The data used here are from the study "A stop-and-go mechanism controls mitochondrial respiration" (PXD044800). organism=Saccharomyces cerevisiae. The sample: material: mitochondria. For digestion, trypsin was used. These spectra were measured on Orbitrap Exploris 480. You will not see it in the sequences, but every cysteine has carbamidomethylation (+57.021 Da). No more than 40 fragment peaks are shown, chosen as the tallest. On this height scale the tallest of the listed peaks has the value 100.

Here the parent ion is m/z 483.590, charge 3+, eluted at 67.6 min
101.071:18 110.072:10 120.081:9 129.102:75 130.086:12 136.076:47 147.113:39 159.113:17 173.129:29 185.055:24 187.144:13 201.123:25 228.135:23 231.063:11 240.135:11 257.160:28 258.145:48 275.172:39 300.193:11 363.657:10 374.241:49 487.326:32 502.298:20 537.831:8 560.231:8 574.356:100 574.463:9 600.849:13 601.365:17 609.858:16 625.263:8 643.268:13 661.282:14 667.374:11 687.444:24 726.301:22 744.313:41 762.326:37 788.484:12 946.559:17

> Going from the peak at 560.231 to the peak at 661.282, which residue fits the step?
The gap is 101.051, which matches threonine (T), residue mass 101.048.

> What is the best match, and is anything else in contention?
1. DDGSKGTTLSLVQK	99%

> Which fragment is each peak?
immonium Q	101.071
y1-H2O	129.102
y1-NH3	130.086
y1	147.113
int LS-CO	173.129
int LS	201.123
int VQ	228.135
b2	231.063
y2-H2O	257.160
y2-NH3	258.145
y2	275.172
int SLV	300.193
y3	374.241
y4	487.326
y10^2+	537.831
b6	560.231
y5	574.356
y12-H2O^2+	600.849
y12^2+	609.858
b7-H2O	643.268
b7	661.282
y13^2+	667.374
y6	687.444
b8-H2O	744.313
b8	762.326
y7	788.484
y9	946.559

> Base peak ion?
The peak at m/z 574.356 is assigned to y5, which represents the last 5 residues (SLVQK), charge 1+.

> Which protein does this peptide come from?
Single-stranded DNA-binding protein RIM1, mitochondrial (RIM1, P32445), residues 98 to 111.

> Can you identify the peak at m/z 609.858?
At m/z 609.858: y12^2+, corresponding to the last 12 residues (GSKGTTLSLVQK), charge 2+.

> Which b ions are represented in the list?
b2, b6, b7 and b8.